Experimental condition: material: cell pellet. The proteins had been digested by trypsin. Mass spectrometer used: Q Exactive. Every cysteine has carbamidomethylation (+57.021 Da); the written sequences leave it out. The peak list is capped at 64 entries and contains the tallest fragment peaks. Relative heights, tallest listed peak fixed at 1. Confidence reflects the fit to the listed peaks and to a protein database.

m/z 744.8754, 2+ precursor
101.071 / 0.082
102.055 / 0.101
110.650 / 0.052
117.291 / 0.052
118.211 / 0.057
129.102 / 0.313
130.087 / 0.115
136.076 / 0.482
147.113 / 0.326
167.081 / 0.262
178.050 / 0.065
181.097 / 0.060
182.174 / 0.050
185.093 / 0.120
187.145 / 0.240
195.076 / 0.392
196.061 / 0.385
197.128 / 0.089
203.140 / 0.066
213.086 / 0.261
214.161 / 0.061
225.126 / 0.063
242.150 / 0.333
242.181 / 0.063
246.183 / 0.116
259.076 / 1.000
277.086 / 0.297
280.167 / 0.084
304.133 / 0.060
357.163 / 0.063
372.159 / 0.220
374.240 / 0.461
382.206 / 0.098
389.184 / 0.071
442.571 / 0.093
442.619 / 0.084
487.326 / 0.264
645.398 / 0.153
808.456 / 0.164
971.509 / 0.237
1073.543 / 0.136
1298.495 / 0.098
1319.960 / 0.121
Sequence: EM[+15.9949]LQYYSAIGAVK - near certain, 99%
Molecular formula: C67H105N15O21S; Theoretical neutral mass: 1487.7330 Da; Precursor mass error: +2.2 ppm; Matched intensity: 63%; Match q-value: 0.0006; Source protein: Flagellar protein FliL (HMPREF9195_01567, A0AA87NLV5); Protein positions: 81-93; Measured neutral mass: 1487.736 Da; Order taken from the database: E1-M2, L3-Q4, S7-A8, G10-A11
Fragment annotation:
- 101.071: imm Q
- 102.055: a1
- 129.102: y1-H2O
- 130.087: y1-NH3
- 136.076: imm Y
- 147.113: y1
- 213.086: b2-CH4SO
- 242.150: LQ internal
- 246.183: y2
- 259.076: b2-H2O
- 277.086: b2
- 372.159: b3-H2O
- 374.240: y4
- 389.184: M[+15.9949]LQ internal
- 487.326: y5
- 645.398: y7
- 808.456: y8
- 971.509: y9